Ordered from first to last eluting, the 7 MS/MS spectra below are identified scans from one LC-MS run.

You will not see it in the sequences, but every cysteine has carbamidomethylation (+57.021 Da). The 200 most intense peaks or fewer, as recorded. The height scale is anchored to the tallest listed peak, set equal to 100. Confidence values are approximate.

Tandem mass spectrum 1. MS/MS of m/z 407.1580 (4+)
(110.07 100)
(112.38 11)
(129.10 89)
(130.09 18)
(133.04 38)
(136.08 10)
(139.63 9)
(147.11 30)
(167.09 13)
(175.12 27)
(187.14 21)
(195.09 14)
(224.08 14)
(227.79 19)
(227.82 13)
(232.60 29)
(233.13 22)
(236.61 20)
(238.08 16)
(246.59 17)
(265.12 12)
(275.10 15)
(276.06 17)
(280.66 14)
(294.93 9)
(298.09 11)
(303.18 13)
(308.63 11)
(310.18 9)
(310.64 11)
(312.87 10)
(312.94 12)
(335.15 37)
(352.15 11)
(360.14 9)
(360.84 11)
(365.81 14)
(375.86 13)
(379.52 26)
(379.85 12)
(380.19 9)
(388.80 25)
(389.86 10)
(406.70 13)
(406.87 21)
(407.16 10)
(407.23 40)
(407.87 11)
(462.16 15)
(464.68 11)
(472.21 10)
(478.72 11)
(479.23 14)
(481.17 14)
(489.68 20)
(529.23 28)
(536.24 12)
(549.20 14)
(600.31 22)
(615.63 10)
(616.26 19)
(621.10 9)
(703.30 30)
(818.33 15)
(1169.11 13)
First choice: CHGHGVCDSSGHCR
Posterior probability: 99%
Labelled peaks:
- 110.07: immonium H
- 133.04: a1
- 167.09: int HG-CO
- 175.12: y1
- 195.09: int HG
- 236.61: y3++
- 246.59: b4++
- 265.12: y4++
- 275.10: b5++
- 276.06: int CD
- 298.09: b2
- 308.63: y5++
- 335.15: y2
- 352.15: y6++
- 407.16: p++++
- 462.16: b8++
- 472.21: y3
- 481.17: y8-NH3++
- 489.68: y8++
- 529.23: y4
- 549.20: b5
- 616.26: y5
- 703.30: y6
- 818.33: y7

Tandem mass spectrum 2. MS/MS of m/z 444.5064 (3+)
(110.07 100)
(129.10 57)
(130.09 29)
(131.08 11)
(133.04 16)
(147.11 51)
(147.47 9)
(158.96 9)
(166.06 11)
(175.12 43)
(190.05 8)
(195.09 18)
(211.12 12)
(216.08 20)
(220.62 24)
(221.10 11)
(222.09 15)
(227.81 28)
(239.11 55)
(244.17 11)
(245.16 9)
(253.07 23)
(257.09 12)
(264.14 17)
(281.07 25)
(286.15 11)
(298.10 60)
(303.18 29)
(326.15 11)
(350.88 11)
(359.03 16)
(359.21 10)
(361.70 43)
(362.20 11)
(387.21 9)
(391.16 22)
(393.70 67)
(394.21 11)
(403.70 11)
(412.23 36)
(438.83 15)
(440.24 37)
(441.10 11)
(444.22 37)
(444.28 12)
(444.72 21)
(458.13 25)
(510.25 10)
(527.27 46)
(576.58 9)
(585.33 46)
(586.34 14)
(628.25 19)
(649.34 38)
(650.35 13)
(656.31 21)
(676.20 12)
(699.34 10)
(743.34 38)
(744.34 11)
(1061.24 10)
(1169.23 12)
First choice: CHCMSESHQR
Posterior probability: 99%
Labelled peaks:
- 110.07: immonium H
- 133.04: a1
- 175.12: y1
- 220.62: y3++
- 264.14: y4++
- 286.15: y2-NH3
- 298.10: b2
- 303.18: y2
- 391.16: y9+++
- 438.83: p-NH3+++
- 440.24: y3
- 458.13: b3
- 527.27: y4
- 656.31: y5
- 676.20: b5
- 743.34: y6
- 744.34: y6 isotope

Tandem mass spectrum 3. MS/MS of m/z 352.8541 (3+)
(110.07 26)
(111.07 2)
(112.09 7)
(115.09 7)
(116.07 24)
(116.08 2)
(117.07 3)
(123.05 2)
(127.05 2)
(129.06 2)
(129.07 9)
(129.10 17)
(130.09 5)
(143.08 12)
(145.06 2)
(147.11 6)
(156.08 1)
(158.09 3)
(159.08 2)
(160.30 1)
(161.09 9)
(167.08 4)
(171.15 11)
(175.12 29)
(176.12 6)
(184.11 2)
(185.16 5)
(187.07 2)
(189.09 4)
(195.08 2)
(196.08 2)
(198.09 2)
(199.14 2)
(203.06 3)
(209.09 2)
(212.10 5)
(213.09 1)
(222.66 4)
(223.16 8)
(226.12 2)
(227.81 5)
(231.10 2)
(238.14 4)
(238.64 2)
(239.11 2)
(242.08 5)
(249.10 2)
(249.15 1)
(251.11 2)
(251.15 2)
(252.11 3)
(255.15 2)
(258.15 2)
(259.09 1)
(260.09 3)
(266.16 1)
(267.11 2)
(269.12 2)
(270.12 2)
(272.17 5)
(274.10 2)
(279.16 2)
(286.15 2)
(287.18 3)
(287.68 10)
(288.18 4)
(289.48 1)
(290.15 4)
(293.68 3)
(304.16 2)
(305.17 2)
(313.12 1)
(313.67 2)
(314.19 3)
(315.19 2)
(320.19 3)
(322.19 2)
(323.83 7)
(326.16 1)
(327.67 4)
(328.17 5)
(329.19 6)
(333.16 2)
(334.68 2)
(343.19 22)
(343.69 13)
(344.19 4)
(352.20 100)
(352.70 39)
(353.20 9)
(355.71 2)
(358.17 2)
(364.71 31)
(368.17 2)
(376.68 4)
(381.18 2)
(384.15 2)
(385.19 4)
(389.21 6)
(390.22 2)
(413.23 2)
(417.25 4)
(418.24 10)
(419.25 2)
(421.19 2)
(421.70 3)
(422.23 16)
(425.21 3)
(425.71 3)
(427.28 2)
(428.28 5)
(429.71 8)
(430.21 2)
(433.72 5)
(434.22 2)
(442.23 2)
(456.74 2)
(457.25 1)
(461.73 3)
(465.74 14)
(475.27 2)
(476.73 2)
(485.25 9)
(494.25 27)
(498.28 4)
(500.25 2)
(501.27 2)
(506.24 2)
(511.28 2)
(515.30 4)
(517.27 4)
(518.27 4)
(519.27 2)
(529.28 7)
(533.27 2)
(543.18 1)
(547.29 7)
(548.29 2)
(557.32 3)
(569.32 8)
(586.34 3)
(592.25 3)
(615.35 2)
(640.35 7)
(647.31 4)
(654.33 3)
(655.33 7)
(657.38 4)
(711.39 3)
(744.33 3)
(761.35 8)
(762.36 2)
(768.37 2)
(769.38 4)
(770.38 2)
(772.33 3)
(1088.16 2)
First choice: VVPNNDKDR
Posterior probability: 90%
Labelled peaks:
- 112.09: immonium R-NH3
- 158.09: y1-NH3
- 171.15: a2
- 175.12: y1
- 176.12: y1 isotope
- 199.14: b2
- 290.15: y2
- 381.18: y6++
- 418.24: y3
- 419.25: y3 isotope
- 421.19: y7-NH3++
- 429.71: y7++
- 430.21: y7++ isotope
- 533.27: y4
- 647.31: y5
- 744.33: y6-NH3
- 761.35: y6
- 762.36: y6 isotope
Likely interfering peptide: STPNHQVDR, charge 3, m/z 351.84; its peaks: b2 189.09, y3 389.21, y4 517.27, y5 654.33, y6 768.37

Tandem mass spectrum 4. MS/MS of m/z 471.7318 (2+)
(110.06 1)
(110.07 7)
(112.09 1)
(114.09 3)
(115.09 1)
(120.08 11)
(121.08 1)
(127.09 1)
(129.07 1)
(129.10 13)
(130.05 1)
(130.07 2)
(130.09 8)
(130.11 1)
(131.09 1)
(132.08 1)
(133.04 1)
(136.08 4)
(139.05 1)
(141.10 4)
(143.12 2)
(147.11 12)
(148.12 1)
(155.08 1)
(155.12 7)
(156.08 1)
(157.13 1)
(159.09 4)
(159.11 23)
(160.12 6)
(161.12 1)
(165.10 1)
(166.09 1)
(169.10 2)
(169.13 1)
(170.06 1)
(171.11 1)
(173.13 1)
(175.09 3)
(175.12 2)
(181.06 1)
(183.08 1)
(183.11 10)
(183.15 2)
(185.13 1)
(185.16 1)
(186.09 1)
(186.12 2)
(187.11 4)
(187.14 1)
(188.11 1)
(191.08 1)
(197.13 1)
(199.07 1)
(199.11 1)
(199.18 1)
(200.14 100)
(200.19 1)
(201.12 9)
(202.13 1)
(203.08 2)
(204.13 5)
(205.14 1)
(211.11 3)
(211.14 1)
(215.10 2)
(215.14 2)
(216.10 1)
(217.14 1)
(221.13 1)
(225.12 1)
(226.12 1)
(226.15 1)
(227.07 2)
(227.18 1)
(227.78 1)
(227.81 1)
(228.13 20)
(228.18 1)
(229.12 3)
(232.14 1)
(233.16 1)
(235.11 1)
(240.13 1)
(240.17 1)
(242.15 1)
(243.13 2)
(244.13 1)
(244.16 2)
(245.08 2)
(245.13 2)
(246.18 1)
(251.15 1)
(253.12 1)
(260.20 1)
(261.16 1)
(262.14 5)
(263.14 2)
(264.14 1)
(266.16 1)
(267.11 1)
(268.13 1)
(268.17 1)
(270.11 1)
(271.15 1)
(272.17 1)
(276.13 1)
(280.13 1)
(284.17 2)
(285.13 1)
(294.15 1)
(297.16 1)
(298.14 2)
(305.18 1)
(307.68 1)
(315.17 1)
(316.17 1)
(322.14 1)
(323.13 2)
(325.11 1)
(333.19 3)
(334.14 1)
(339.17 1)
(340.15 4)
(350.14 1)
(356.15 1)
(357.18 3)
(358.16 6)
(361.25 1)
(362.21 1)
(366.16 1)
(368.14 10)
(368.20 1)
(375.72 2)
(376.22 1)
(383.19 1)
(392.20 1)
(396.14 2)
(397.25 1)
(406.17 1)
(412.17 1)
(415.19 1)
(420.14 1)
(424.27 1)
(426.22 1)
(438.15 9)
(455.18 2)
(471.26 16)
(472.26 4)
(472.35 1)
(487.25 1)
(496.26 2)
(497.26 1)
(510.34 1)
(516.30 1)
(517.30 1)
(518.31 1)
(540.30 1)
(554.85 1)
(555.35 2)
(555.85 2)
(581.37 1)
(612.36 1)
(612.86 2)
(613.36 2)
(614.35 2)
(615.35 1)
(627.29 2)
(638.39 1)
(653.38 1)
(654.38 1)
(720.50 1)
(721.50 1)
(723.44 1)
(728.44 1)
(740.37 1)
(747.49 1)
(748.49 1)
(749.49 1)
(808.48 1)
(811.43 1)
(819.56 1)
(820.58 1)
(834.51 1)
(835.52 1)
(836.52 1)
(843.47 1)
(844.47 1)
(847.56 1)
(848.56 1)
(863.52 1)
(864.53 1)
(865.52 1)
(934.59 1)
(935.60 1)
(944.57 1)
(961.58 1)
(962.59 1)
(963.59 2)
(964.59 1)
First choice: MAIMYWK
Posterior probability: 90%
Labelled peaks:
- 129.10: y1-H2O
- 130.09: y1-NH3
- 131.09: y1-NH3 isotope
- 136.08: immonium Y
- 147.11: y1
- 148.12: y1 isotope
- 159.09: immonium W
- 175.09: a2
- 203.08: b2
- 316.17: b3
- 333.19: y2
- 496.26: y3
- 497.26: y3 isotope
- 627.29: y4
- 740.37: y5
- 811.43: y6

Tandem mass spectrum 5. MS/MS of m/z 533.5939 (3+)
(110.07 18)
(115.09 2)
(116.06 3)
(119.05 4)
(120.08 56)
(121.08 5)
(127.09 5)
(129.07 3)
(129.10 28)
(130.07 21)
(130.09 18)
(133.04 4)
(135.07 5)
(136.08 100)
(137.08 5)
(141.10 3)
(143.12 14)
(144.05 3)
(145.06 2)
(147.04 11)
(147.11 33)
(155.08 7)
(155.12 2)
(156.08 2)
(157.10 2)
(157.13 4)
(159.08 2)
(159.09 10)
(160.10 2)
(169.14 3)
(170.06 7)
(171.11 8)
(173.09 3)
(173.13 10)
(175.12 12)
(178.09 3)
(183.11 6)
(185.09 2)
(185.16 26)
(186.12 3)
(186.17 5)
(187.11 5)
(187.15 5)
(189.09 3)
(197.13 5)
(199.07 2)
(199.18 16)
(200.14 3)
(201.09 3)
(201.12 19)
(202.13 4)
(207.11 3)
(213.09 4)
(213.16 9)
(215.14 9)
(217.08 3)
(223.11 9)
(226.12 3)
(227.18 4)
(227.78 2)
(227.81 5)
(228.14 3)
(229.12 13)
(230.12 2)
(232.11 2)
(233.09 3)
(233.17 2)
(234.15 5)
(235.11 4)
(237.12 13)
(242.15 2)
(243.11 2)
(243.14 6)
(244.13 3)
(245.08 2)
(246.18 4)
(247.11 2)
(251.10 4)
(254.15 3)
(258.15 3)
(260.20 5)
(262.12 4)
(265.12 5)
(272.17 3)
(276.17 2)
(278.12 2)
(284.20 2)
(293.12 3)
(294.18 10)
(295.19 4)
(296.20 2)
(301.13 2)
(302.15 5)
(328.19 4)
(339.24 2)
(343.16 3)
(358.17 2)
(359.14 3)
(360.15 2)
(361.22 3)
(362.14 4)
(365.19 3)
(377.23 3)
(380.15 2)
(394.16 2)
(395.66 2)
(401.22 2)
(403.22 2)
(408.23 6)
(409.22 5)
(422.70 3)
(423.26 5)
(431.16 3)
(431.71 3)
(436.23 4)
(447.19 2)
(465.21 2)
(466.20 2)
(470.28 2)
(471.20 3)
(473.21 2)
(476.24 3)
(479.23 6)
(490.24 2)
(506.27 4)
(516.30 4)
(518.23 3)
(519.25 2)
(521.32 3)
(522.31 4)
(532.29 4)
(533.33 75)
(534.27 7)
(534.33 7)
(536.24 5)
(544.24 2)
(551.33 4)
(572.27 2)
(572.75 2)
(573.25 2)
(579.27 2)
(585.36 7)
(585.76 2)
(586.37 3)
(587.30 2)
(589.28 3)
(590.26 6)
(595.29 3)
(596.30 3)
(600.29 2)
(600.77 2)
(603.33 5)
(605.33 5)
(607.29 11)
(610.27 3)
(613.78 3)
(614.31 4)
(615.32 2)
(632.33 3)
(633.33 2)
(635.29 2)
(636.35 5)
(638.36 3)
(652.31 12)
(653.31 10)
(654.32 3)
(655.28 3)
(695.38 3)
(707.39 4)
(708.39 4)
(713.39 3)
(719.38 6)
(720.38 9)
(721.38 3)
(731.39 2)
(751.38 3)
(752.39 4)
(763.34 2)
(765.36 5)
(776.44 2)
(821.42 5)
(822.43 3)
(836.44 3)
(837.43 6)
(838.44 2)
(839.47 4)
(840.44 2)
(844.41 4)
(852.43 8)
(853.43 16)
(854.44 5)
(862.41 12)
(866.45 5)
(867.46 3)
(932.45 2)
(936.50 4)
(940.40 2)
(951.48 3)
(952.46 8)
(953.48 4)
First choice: TYEAALETIQNMSK
Posterior probability: 99%
Labelled peaks:
- 129.10: y1-H2O
- 130.09: y1-NH3
- 136.08: immonium Y
- 137.08: immonium Y isotope
- 147.11: y1
- 234.15: y2
- 237.12: a2
- 247.11: b2-H2O
- 265.12: b2
- 365.19: y3
- 394.16: b3
- 447.19: b4-H2O
- 479.23: y4
- 518.23: b5-H2O
- 536.24: b5
- 589.28: y5-H2O
- 590.26: y5-NH3
- 607.29: y5
- 720.38: y6
- 721.38: y6 isotope
- 821.42: y7
- 822.43: y7 isotope
- 932.45: y8-H2O
Likely interfering peptide: LDEWLNFK, charge 2, m/z 532.77; its peaks: b2 229.12, y2 294.18, b3 358.17, y3 408.23, y5 707.39, y6 836.44

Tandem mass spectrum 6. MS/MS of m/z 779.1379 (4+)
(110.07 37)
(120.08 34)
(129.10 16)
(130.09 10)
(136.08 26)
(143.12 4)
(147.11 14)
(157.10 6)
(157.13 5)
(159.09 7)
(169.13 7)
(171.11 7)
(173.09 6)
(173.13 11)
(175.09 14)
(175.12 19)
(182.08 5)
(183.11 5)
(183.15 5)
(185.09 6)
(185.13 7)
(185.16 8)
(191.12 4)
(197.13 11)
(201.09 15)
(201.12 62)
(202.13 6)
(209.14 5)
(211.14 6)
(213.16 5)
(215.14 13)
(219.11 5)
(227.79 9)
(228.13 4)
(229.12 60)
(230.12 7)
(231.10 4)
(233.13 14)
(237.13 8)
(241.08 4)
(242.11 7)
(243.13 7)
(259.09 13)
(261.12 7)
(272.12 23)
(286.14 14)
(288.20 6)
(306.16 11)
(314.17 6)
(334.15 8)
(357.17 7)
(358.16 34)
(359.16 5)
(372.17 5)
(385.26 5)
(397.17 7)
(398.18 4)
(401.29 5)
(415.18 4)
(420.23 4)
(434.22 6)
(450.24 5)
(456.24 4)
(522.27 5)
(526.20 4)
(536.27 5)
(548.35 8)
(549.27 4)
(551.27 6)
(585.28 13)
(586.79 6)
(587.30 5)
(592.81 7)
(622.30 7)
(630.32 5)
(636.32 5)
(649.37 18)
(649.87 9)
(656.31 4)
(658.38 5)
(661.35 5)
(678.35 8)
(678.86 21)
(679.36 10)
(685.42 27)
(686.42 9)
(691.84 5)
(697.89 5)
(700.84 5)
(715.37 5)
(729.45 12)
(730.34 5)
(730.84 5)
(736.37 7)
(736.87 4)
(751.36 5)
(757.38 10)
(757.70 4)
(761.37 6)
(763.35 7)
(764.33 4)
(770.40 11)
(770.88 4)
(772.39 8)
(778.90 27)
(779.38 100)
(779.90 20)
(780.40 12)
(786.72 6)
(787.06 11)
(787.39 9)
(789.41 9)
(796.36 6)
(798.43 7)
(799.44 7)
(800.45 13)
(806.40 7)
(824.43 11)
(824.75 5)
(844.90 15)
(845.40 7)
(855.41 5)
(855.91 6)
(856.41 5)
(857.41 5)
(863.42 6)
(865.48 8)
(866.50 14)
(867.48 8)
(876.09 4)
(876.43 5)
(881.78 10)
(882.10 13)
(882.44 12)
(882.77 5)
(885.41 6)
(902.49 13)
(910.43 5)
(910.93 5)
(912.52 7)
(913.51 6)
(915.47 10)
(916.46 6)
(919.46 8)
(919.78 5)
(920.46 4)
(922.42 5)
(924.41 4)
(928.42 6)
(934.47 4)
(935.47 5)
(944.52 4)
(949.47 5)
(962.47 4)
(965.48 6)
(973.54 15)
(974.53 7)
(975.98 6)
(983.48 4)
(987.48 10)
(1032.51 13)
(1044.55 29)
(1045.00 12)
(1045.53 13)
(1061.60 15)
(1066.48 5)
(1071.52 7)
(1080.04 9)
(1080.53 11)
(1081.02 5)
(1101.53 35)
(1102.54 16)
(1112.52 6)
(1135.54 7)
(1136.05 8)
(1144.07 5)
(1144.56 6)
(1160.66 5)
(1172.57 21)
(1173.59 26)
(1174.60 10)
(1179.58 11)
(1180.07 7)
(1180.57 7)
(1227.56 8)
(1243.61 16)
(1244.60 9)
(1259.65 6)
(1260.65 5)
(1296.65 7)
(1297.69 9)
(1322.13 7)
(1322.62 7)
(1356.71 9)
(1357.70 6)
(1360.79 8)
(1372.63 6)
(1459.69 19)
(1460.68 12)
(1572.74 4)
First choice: VEELGDLAQAHIQHLSEAAGEDDHFLIR
Posterior probability: 99%
Labelled peaks:
- 110.07: immonium H
- 120.08: immonium F
- 143.12: int LG-CO
- 157.13: int LA-CO
- 171.11: int LG
- 173.09: int EA-CO
- 175.12: y1
- 185.13: int LA
- 201.09: int EA
- 201.12: a2
- 202.13: a2 isotope
- 215.14: int EL-CO
- 229.12: b2
- 230.12: b2 isotope
- 231.10: int EE-CO
- 241.08: int EE-H2O
- 243.13: int EL
- 259.09: int EE
- 272.12: int EAA
- 286.14: int LGD
- 288.20: y2
- 357.17: int GDLA
- 358.16: b3
- 359.16: b3 isotope
- 401.29: y3
- 415.18: int ELGD
- 548.35: y4
- 551.27: y9++
- 586.79: y10++
- 587.30: y10++ isotope
- 622.30: y11++
- 630.32: b12-NH3++
- 685.42: y5
- 686.42: y5 isotope
- 730.34: y13++
- 730.84: y13++ isotope
- 786.72: y21+++
- 787.06: y21+++ isotope
- 787.39: y21+++ 2nd isotope
- 800.45: y6
- 824.43: y22+++
- 855.41: y15++
- 855.91: y15++ isotope
- 856.41: y15++ 2nd isotope
- 881.78: y24+++
- 910.43: y16-H2O++
- 910.93: y16-H2O++ isotope
- 915.47: y7
- 919.46: y16++
- 962.47: y26+++
- 975.98: y17++
- 1071.52: y19-NH3++
- 1080.04: y19++
- 1080.53: y19++ isotope
- 1081.02: y19++ 2nd isotope
- 1101.53: y9
- 1102.54: y9 isotope
- 1135.54: y20-NH3++
- 1136.05: y20-NH3++ isotope
- 1144.07: y20++
- 1144.56: y20++ isotope
- 1172.57: y10
- 1179.58: y21++
- 1243.61: y11
- 1259.65: b12-NH3
- 1260.65: b12-NH3 isotope
- 1322.13: y24++
- 1372.63: y12
- 1459.69: y13
- 1572.74: y14

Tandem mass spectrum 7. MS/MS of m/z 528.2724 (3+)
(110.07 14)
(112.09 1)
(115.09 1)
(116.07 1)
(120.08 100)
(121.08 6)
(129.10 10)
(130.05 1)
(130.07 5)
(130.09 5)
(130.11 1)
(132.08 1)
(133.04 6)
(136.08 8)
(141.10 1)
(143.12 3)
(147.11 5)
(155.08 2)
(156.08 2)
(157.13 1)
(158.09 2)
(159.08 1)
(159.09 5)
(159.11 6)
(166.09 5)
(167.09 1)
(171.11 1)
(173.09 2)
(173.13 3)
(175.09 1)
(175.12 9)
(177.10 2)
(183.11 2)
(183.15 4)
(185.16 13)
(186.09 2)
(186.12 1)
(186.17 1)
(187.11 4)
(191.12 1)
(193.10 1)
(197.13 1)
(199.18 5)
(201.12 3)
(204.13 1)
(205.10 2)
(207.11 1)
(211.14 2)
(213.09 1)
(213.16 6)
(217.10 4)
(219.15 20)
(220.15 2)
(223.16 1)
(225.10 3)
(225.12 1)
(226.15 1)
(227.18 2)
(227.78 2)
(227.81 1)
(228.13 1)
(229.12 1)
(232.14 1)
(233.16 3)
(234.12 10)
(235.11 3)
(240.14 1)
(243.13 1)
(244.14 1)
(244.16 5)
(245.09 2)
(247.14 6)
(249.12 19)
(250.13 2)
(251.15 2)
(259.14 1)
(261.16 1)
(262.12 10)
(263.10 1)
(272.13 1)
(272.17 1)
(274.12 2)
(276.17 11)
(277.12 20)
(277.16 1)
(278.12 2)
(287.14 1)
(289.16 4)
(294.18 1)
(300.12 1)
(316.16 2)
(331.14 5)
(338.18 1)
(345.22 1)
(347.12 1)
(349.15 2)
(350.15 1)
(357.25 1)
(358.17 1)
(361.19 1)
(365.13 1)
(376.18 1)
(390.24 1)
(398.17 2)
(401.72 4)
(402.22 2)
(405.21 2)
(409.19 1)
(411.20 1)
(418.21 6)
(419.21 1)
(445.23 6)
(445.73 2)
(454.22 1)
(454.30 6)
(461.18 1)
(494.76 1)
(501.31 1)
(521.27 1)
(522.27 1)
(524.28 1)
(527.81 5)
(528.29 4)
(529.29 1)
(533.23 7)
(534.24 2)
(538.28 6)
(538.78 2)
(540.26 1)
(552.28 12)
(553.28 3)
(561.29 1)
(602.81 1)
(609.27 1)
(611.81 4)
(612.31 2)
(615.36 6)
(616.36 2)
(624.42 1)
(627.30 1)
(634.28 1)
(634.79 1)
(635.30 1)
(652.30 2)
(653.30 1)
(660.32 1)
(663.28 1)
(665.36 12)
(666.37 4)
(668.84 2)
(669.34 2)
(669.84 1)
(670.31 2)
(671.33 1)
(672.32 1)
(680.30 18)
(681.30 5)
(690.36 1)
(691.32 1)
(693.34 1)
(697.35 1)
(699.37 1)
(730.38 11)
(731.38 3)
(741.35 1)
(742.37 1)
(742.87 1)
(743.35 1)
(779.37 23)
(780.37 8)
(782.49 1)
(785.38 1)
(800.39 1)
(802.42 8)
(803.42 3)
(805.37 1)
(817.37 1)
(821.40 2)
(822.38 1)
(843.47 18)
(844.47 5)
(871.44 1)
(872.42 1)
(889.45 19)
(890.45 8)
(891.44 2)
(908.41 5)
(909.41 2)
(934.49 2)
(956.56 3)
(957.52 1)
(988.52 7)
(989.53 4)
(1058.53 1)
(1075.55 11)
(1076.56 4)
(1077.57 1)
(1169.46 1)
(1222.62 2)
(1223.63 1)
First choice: VFNFSVSHIFETR
Posterior probability: 99%
Labelled peaks:
- 110.07: immonium H
- 112.09: immonium R-NH3
- 120.08: immonium F
- 121.08: immonium F isotope
- 158.09: y1-NH3
- 159.11: int SV-CO
- 175.12: y1
- 187.11: int SV
- 207.11: int FS-CO
- 217.10: int FS-H2O
- 219.15: a2
- 220.15: a2 isotope
- 223.16: int HI-CO
- 225.10: int SH
- 233.16: int IF-CO
- 235.11: int FS
- 247.14: b2
- 249.12: int FE-CO
- 250.13: int FE-CO isotope
- 251.15: int HI
- 259.14: y2-NH3
- 261.16: int IF
- 276.17: y2
- 277.12: int FE
- 278.12: int FE isotope
- 331.14: int NFS-H2O
- 338.18: int SHI
- 349.15: int NFS
- 361.19: b3
- 401.72: y6++
- 402.22: y6++ isotope
- 405.21: y3
- 409.19: int FNF
- 411.20: int SVSH
- 445.23: y7++
- 445.73: y7++ isotope
- 494.76: y8++
- 522.27: p-H2O+++
- 538.28: y9++
- 538.78: y9++ isotope
- 552.28: y4
- 553.28: y4 isotope
- 602.81: y10-H2O++
- 611.81: y10++
- 612.31: y10++ isotope
- 660.32: y11-NH3++
- 665.36: y5
- 666.37: y5 isotope
- 668.84: y11++
- 669.34: y11++ isotope
- 669.84: y11++ 2nd isotope
- 742.37: y12++
- 802.42: y6
- 803.42: y6 isotope
- 871.44: y7-H2O
- 872.42: y7-NH3
- 889.45: y7
- 890.45: y7 isotope
- 988.52: y8
- 989.53: y8 isotope
- 1058.53: y9-NH3
- 1075.55: y9
- 1076.56: y9 isotope
- 1222.62: y10
- 1223.63: y10 isotope

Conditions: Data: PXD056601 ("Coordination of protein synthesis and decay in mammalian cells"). Species: Mus musculus. The study asks how changes in global protein synthesis rates alter protein degradation and dilution rates in mammalian cells. It combines live-cell imaging and modelling with label-free proteomics of mouse fibroblasts (NIH/3T3) and mouse embryonic stem cells (CGR8) treated with cycloheximide or DMSO vehicle. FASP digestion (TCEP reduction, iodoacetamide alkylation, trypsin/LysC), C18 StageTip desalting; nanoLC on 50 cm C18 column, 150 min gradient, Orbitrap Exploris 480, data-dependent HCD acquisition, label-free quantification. Proteolysis was carried out with trypsin. How were the spectra acquired? On Orbitrap Exploris 480, using HCD.